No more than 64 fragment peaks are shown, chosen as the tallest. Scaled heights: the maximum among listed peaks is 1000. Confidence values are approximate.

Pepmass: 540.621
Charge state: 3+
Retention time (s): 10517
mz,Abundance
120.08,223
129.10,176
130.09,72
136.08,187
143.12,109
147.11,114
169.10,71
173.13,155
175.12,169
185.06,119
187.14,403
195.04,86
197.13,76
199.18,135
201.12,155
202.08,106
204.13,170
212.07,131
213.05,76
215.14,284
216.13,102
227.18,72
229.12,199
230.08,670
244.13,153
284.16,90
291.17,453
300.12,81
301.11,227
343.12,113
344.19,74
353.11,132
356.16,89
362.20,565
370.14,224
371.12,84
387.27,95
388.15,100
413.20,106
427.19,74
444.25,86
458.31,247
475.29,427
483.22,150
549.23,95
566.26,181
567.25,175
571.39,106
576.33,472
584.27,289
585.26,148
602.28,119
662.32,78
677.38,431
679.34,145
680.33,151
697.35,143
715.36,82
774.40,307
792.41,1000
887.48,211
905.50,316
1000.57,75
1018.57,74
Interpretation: DNASITLLDTTIASGK (very strong, 99%)
Modified residues: none | Elemental formula: C68H118N18O27 | Calculated monoisotopic mass: 1618.8414 Da | Intensity explained: 73% | Bond coverage: 13 of 15 | Neutral mass: 1618.841 Da | Order not fixed by the main ion series: D1-N2, I5-T6
Marked peaks: 129.10 -> y1-H2O; 130.09 -> y1-NH3; 147.11 -> y1; 173.13 -> internal SI-CO; 187.14 -> internal IT-CO; 197.13 -> internal IT-H2O; 199.18 -> internal LL-CO; 201.12 -> internal SI; 202.08 -> a2; 204.13 -> y2; 212.07 -> b2-H2O; 213.05 -> b2-NH3; 215.14 -> internal IT; 227.18 -> internal LL; 229.12 -> internal LD; 230.08 -> b2; 291.17 -> y3; 301.11 -> b3; 344.19 -> y4-H2O; 362.20 -> y4; 370.14 -> b4-H2O; 371.12 -> b4-NH3; 388.15 -> b4; 444.25 -> y9-H2O^2+; 475.29 -> y5; 483.22 -> b5-H2O; 576.33 -> y6; 584.27 -> b6-H2O; 602.28 -> b6; 677.38 -> y7; 697.35 -> b7-H2O; 715.36 -> b7; 774.40 -> y8-H2O; 792.41 -> y8; 887.48 -> y9-H2O; 905.50 -> y9; 1000.57 -> y10-H2O; 1018.57 -> y10

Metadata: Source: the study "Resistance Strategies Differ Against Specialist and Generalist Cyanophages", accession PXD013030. Conditions of this sample: organism: Synechococcus; treatment: cyanophage infection. The proteins had been digested by trypsin. Fragmentation by HCD; spectra measured on Q Exactive.